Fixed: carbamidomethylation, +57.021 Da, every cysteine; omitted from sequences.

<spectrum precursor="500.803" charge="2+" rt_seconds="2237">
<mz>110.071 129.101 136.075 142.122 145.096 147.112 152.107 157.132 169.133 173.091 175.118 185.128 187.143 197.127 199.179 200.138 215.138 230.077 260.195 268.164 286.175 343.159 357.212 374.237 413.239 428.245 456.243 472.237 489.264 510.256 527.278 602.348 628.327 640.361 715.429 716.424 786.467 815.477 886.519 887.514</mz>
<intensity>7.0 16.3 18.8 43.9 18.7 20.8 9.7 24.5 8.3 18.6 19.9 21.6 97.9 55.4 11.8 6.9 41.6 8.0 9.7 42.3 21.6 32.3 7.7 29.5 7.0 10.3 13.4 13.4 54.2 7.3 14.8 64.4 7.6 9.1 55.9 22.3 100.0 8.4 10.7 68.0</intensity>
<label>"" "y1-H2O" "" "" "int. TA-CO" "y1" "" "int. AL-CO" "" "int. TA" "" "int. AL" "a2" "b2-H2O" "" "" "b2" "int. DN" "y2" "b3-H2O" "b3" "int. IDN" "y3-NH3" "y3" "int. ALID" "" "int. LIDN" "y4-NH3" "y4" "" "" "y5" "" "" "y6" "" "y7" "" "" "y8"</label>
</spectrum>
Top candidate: ITALIDNIK
Match confidence: very high
Formula: C45H81N11O14
Monoisotopic mass: 999.5964 Da
Share of listed intensity explained: 80%

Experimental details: Protease: trypsin. Which instrument and fragmentation? Orbitrap Exploris 480 and HCD.